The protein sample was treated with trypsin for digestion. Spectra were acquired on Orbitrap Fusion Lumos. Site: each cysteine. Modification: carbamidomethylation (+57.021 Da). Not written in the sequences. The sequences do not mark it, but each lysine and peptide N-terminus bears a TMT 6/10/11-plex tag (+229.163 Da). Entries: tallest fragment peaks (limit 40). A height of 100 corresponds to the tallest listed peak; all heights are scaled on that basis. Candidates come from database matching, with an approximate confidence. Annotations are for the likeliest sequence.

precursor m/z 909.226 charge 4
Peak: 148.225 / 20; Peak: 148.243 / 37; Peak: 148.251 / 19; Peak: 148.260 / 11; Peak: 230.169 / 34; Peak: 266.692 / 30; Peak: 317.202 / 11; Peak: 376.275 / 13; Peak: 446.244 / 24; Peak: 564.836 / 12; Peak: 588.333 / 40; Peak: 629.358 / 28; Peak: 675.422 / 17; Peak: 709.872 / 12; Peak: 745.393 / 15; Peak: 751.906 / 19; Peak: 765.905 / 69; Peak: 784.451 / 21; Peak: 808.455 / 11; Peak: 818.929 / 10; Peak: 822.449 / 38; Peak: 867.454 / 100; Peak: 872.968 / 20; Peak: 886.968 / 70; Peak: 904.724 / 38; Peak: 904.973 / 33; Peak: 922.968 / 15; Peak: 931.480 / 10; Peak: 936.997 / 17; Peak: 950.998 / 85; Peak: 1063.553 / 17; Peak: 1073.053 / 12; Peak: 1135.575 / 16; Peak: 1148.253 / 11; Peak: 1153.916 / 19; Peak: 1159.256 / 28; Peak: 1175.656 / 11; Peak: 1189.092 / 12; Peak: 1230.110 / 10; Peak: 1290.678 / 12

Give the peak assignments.
376.28 y1 +K | 266.69 y2 2+ +R | 1175.66 y9 | 588.33 y9 2+ | 1290.68 y10 +D | 709.87 y11 2+ +Q | 745.39 y12 2+ +A | 818.93 y13 2+ +F | 867.45 y14 2+ +P | 931.48 y15 2+ +Q | 1189.09 y20 2+ | 1063.55 y25 3+ | 317.20 b1 +S | 446.24 b2 +E | 564.84 b6 2+ | 629.36 b7 2+ +E | 765.91 b10 2+ +GSE | 822.45 b11 2+ +L | 886.97 b12 2+ +E | 951.00 b13 2+ +Q | 1073.05 b15 2+ +PF | 1230.11 b18 2+ +AQD | 784.45 y5-NH3 | 922.97 y15-NH3 2+ | 904.72 precursor-H2O 4+ | 904.97 precursor-NH3 4+ | 230.17 tag ion

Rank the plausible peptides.
SEPVKEEGSELEQPFAQDTSSVGPDRK (confidence 0.99)

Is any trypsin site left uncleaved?
The chain stayed uncut after K5 and R26, which makes 2.

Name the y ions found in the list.
y1, y2, y9, y10, y11, y12, y13, y14, y15, y20 and y25.